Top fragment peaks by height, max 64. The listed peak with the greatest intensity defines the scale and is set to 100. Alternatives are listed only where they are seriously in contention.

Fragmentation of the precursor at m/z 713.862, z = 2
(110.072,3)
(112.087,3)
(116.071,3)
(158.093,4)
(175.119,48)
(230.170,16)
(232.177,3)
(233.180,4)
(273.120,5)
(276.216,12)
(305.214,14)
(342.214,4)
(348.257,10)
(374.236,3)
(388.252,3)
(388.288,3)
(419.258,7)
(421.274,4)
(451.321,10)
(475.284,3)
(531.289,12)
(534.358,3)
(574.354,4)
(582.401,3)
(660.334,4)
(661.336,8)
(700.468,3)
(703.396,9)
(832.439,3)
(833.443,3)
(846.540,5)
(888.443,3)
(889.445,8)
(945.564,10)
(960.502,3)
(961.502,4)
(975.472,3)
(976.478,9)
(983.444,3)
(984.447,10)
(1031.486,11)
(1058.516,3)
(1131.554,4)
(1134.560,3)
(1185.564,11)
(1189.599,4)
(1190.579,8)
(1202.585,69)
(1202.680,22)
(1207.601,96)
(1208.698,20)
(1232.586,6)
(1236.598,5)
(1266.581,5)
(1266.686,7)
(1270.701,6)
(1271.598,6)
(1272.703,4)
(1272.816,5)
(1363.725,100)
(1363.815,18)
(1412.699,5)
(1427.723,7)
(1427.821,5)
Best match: [TMTpro]-M[Oxidation]SVEEQIDR 0.90
Calculated monoisotopic mass: 1425.7094 Da
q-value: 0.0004
From protein: Pleckstrin homology domain-containing family A member 6 (PLEKHA6, Q9Y2H5)
Position in protein: 819-827
Order not shown by the fragments: V3-E4, Q6-D8
Peak annotations:
- y1, 175.119
- y4, 531.289
- y5, 660.334
- y7, 888.443
- y8, 975.472
- y1-17, 158.093
- y2-17, 273.120
- b2-64, 475.284
- b3-64, 574.354
- b4-64, 703.396
- b5-64, 832.439
- b6-64, 960.502
- R-17 immonium, 112.087
- tag ion, 305.214

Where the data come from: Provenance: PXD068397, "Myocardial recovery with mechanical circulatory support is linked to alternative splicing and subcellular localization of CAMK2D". The sample under study is from Homo sapiens. Digestion protease: trypsin. MS used: Q Exactive HF-X. Processing: isotope clusters collapsed and converted to charge 1; other peaks left as measured.